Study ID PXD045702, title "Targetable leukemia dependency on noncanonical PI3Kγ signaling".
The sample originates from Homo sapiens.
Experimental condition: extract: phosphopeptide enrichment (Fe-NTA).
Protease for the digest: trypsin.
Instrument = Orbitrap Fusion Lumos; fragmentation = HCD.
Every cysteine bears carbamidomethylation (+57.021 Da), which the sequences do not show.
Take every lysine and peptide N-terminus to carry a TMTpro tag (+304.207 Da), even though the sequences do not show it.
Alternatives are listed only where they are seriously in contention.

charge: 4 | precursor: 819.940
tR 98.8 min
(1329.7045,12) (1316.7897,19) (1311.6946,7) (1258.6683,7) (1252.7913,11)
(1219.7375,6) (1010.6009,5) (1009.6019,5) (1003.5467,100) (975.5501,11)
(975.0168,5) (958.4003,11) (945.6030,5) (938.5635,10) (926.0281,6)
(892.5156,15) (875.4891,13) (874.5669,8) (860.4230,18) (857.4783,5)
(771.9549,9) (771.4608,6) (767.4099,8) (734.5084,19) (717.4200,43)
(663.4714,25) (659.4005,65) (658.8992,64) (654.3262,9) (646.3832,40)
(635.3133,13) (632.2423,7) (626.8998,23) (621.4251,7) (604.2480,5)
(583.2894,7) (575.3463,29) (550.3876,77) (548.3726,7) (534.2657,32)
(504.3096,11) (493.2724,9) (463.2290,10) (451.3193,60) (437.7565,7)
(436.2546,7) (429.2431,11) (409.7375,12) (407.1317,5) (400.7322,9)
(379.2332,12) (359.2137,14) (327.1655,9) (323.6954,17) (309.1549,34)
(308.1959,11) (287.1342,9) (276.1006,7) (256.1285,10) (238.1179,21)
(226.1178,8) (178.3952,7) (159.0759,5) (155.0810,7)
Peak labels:
y1 +K 451.3193
y2 +V 550.3876
y3 +I 663.4714
y4 +A 734.5084
y6 +GM[+15.9949] 938.5635
y7 +A 1009.6019
y9 +PL 1219.7375
y10 +P 1316.7897
y10^2 658.8992
y13^2 +PGA 771.4608
b3 +GAA 504.3096
b4 +A 575.3463
b5 +A 646.3832
b6 +A 717.4200
b8 +TG 875.4891
b9 +Q 1003.5467
b12 +PGT 1258.6683
b13 +A 1329.7045
y6-64 874.5669
y7-64 945.6030
y10-64 1252.7913
y10-64^2 626.8998
b8-18 857.4783
b13-18 1311.6946
a9 975.5501
int(PG) 155.0810
int(TG) 159.0759
int(QP) 226.1178
int(PGT-18) 238.1179
int(PGT) 256.1285
int(AGM[+15.9949]) 276.1006
int(TGQ) 287.1342
int(PPL) 308.1959
int(PGTA) 327.1655
int(APPL) 379.2332
int(PAGT[+79.9663]) 407.1317
int(PPLAG) 436.2546
int(PPLAGM[+15.9949]) 583.2894
y10^2+i 659.4005
y7+i 1010.6009
ID: GAAAAATGQPGTAPAGT[+79.9663]PGAPPLAGM[+15.9949]AIVK (0.99)
Formula: C128[13C]14H237N34[15N]4O45PS
Theoretical neutral mass: 3275.7234 Da
Bonds covered: 17 of 29
Organism: Homo sapiens
Measured neutral mass: 3275.731 Da
Stretches of unproven order: G1-A3, T7-G8, P10-T12, P14-T17, P18-A20, P22-L23, G25-M26